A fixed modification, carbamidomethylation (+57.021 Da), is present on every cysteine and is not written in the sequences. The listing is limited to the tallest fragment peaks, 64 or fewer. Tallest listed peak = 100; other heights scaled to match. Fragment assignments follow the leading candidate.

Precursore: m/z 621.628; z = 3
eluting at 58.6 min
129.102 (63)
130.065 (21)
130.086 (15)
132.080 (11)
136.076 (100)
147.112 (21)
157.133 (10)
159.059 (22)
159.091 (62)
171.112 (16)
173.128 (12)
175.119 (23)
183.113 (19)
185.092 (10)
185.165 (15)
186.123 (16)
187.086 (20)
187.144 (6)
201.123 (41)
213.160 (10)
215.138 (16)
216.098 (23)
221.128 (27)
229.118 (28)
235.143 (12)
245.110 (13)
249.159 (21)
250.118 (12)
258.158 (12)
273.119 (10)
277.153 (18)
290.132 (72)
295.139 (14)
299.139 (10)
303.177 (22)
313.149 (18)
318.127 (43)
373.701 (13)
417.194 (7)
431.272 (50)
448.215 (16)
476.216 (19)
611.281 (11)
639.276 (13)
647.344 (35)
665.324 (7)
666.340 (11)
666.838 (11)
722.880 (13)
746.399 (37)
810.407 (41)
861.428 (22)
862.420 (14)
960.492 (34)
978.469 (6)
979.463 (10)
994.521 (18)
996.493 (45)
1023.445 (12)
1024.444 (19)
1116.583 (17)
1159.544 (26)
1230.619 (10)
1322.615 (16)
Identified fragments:
  147.112 y1 +K
  431.272 y3 +QR
  647.344 y5 +TD
  810.407 y6 +Y
  996.493 y7 +W
  1159.544 y8 +Y
  1322.615 y9 +Y
  229.118 b2 +ID
  129.102 y1-H2O
  130.086 y1-NH3
  978.469 y7-H2O
  979.463 y7-NH3
  201.123 a2
  295.139 internal PTN-H2O
  313.149 internal PTN
  476.216 internal PTNY
  639.276 internal PTNYY
  136.076 imm Y
  159.091 imm W
First choice: IDPTNYYWYTDQRK (0.99)
Formula: C86H119N21O26; Theoretical neutral mass: 1861.8635 Da; Matched intensity: 44%; Bond coverage: 8 of 13; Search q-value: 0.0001; Protein's organism: Dreissena polymorpha

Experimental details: The sample under study is from Dreissena polymorpha. Enzymatic digestion was performed using trypsin. The data come from Q Exactive HF.